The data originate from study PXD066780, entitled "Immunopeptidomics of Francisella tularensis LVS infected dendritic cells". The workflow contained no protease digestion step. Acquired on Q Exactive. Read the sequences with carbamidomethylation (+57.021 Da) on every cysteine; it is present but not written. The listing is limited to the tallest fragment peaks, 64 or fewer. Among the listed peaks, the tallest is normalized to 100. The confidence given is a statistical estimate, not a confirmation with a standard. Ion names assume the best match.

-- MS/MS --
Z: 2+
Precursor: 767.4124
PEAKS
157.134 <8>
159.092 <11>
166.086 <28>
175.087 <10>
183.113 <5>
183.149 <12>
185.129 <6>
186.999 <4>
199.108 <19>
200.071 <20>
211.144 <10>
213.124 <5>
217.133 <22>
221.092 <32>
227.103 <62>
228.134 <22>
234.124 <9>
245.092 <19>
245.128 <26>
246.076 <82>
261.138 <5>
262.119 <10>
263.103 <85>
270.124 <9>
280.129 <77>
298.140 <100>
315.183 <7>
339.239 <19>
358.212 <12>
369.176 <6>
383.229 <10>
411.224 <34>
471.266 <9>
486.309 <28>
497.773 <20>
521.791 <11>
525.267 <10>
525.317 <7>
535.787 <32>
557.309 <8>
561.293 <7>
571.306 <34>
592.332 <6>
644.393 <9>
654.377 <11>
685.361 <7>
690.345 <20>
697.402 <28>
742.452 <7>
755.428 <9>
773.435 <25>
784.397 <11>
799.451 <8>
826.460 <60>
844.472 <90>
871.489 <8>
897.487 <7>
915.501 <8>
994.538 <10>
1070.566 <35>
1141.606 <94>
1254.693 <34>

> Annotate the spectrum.
| m/z | ion |
|---|---|
| 166.086 | y1+ +F |
| 280.129 | y2+ +N |
| 690.345 | y6+ |
| 245.128 | b2+ +FP |
| 358.212 | b3+ +I |
| 486.309 | b4+ +K |
| 773.435 | b6+ +WT |
| 844.472 | b7+ +A |
| 471.266 | b8++ +P |
| 1070.566 | b9+ +E |
| 535.787 | b9++ |
| 1141.606 | b10+ +A |
| 571.306 | b10++ |
| 1254.693 | b11+ +I |
| 262.119 | y2-H2O+ |
| 263.103 | y2-NH3+ |
| 685.361 | y12-NH3++ |
| 654.377 | b5-H2O+ |
| 755.428 | b6-H2O+ |
| 826.460 | b7-H2O+ |
| 217.133 | a2+ |
| 157.134 | internal AI-CO |
| 183.149 | internal PI-CO |
| 185.129 | internal AI |
| 199.108 | internal PE-CO |
| 211.144 | internal PI |
| 227.103 | internal PE |
| 228.134 | internal IN |
| 298.140 | internal APE |
| 315.183 | internal KW |
| 339.239 | internal PIK |
| 369.176 | internal APEA |
| 411.224 | internal PEAI |
| 525.267 | internal PEAIN |
| 525.317 | internal PIKW |
| 697.402 | internal PIKWTA |
| 159.092 | W immonium |

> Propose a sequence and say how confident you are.
  FPIKWTAPEAINF, 99%

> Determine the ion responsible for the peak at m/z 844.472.
Ion: b7+. m/z: 844.472. Corresponds to the first 7 residues (FPIKWTA), charge 1+.

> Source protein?
Tyrosine-protein kinase HCK (Hck, P08103, Mus musculus), residues 417 to 429; the same sequence is also encoded elsewhere (other genes: 1).